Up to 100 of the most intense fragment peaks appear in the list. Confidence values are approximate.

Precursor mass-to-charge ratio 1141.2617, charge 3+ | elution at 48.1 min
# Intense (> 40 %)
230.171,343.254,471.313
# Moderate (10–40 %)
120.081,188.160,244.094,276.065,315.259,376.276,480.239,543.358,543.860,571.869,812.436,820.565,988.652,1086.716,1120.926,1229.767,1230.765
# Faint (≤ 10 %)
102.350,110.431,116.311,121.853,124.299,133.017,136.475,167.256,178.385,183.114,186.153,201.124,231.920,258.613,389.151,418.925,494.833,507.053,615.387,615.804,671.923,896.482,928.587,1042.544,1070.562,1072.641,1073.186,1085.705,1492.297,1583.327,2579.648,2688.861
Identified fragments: imm F at 120.08, int. IS-18 at 183.11, int. IS at 201.12, cleaved tag at 230.17, int. NE at 244.09, int. C[+57.0215]D at 276.07, a1 at 315.26, b1 at 343.25, y1 at 376.28, int. C[+57.0215]DI at 389.15, b2 at 471.31, y5(2+) at 494.83, y6(2+) at 543.36, y6(2+)+i at 543.86, y7(2+) at 571.87, y8(2+) at 615.39, y9(2+) at 671.92, b5 at 812.44, y3 at 820.57, y5 at 988.65, b7-64 at 1042.54, y6 at 1085.71, y6+i at 1086.72, y8 at 1229.77, y8+i at 1230.77
Leading candidate: [+229.1629]-IQPEDM[+15.9949]FVC[+57.0215]DINEQDISGPPASK[+229.1629]K[+229.1629] (confidence 90%)
Modified residues: a TMT 6/10/11-plex tag on the N-terminus, oxidation on M6, carbamidomethylation on C9, a TMT 6/10/11-plex tag on K23 and a TMT 6/10/11-plex tag on K24
Error: +3.5 ppm
Explained intensity: 76%
Bond coverage: 10 of 23
Protein: Methylthioribulose-1-phosphate dehydratase (Apip, Q9WVQ5)
Residues: 67-90
Species: Mus musculus

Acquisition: The sample analysed here came from Mus musculus. Enzymatic digestion was performed using trypsin. Fragmentation was carried out by HCD, with Q Exactive as the instrument.